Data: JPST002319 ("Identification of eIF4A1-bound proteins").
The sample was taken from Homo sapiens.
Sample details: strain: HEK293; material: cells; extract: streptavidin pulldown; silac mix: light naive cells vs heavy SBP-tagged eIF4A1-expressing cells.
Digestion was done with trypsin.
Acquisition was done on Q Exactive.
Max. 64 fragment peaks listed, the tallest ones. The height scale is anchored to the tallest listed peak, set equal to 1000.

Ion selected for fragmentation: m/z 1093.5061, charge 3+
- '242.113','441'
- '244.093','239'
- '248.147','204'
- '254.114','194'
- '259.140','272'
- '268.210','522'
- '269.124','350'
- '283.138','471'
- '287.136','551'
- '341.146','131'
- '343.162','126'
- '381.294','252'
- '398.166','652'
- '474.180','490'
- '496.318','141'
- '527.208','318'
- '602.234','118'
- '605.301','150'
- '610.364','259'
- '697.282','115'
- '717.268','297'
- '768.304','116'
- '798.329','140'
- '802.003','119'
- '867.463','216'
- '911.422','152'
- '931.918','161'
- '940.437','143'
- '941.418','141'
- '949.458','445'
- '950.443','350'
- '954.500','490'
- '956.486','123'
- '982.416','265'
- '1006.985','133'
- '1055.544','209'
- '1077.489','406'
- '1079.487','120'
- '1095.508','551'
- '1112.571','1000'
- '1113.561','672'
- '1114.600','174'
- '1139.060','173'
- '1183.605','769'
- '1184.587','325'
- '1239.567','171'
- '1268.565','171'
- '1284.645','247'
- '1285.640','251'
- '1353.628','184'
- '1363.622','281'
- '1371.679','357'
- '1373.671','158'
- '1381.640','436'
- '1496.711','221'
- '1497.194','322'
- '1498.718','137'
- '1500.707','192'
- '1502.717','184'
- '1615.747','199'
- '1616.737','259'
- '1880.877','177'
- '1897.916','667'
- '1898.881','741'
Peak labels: 268.210 y2; 381.294 y3; 496.318 y4; 610.364 y5; 867.463 y7; 954.500 y8; 1055.544 y9; 1112.571 y10; 1183.605 y11; 1284.645 y12; 1371.679 y13; 1500.707 y14; 1615.747 y15; 1897.916 y18; 949.458 y18(2+); 1496.711 y28(2+); 287.136 b4; 1268.565 b13; 1381.640 b14; 1880.877 y18-17; 940.437 y18-18(2+); 269.124 b4-18; 1363.622 b14-18; 259.140 a4; 1353.628 a14; 242.113 internal GSP; 244.093 internal DQ; 283.138 internal PGQ; 343.162 internal NDI; 398.166 internal PGQD; 474.180 internal PSSSD; 527.208 internal PGQDE; 1285.640 y12 M+1; 1616.737 y15 M+1
Leading candidate: AAGSPSSSDQDEK[Label:13C(6)15N(2)]LPGQDESTAGTSEQNDILK[Label:13C(6)15N(2)] (prob. 99%)
Modified residues: a heavy SILAC label on K13 and a heavy SILAC label on K32
Precursor error: -2.3 ppm
Share of listed intensity explained: 63%
Bond coverage: 16 of 31
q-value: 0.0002
Species: Homo sapiens